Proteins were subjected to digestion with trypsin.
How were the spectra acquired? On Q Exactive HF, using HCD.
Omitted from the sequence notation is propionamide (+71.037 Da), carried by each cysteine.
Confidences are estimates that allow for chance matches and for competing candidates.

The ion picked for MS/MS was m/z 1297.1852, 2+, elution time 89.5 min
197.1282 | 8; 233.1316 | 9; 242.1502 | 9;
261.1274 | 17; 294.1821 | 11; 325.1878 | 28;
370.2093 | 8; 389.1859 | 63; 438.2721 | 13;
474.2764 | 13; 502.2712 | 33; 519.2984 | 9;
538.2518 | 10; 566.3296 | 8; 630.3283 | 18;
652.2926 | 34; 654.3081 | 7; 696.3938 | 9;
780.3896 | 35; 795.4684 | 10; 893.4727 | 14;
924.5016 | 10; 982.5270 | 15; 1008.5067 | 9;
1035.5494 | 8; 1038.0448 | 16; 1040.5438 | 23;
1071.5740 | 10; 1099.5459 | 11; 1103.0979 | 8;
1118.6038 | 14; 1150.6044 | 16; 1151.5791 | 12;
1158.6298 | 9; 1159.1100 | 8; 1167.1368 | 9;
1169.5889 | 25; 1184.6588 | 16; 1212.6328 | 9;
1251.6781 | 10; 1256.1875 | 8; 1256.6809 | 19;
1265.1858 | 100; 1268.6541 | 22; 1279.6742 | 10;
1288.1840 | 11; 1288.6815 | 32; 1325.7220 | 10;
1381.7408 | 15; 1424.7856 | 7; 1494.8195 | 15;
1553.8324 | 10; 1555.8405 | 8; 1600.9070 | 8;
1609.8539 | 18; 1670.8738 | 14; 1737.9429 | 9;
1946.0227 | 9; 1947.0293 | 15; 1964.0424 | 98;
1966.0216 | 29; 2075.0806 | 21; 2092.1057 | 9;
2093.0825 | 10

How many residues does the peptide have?
A total of 21 residues.

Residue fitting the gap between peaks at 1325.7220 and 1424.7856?
Delta = 99.0636; match: valine (V) (residue mass 99.0684).

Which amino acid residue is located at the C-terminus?
It is lysine (K).

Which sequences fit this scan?
  M[Oxidation]LQIQPEKDIIVEFIKNEDFK, 0.99

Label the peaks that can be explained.
294.1821 y2
538.2518 y4
652.2926 y5
780.3896 y6
893.4727 y7
1040.5438 y8
1169.5889 y9
1268.6541 y10
1381.7408 y11
1494.8195 y12
1609.8539 y13
1737.9429 y14
1964.0424 y16
982.5270 y16^2
2092.1057 y17
1103.0979 y18^2
1167.1368 y19^2
261.1274 b2
389.1859 b3
502.2712 b4
630.3283 b5
1099.5459 b9
1212.6328 b10
1325.7220 b11
1424.7856 b12
1553.8324 b13
1150.6044 b19^2
1151.5791 y9-18
1946.0227 y16-18
1947.0293 y16-17
2075.0806 y17-17
1038.0448 y17-17^2
197.1282 b2-64
325.1878 b3-64
438.2721 b4-64
566.3296 b5-64
1035.5494 b9-64
233.1316 a2
474.2764 a4
1265.1858 prec-64^2
1288.1840 prec-18^2
1288.6815 prec-17^2
242.1502 int. LQ
370.2093 int. QIQ
696.3938 int. PEKDII

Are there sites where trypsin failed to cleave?
Count: 2. Location: after K8 and K16.

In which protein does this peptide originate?
Pre-mRNA-splicing factor 38A (PRPF38A, Q8NAV1), residues 77 to 97.